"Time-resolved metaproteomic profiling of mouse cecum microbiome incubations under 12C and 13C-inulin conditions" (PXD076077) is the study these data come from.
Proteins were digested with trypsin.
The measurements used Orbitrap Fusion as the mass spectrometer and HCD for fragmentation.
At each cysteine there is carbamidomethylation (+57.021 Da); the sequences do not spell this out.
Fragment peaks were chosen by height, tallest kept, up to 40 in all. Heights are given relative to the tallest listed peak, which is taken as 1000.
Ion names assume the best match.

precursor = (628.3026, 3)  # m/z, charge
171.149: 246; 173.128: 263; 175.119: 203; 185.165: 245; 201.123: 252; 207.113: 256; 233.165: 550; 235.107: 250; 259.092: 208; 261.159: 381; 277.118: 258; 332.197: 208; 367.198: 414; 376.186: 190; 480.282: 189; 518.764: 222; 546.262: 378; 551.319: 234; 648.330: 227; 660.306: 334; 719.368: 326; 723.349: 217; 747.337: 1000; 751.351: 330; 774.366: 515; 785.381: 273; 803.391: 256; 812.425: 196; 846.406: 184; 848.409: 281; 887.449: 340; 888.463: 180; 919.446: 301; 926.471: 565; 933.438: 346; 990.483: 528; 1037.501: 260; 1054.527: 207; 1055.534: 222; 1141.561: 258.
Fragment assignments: y1 (175.119) | y5 (546.262) | y6 (660.306) | y7 (747.337) | y8 (846.406) | y9 (933.438) | b7 (803.391) | b9 (1037.501) | b7-H2O (785.381)
Shortlist:
  EKYPDAVFSVSNGENAR (prob. 90%)
Mods: none | Calculated mass: 1881.8857 Da | Precursor mass error: +0.1 ppm | Explained intensity: 26% | Backbone bonds with an ion: 7 of 16 | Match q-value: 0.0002 | Precursor neutral mass: 1881.886 Da
Apparently also in the isolation window: LSQNNFALGYK [z=2] - b2 (201.123) | y3 (367.198) | y4 (480.282) | y5 (551.319) | y7 (812.425) | b8 (888.463) | y8 (926.471) | y9 (1054.527) | y10 (1141.561)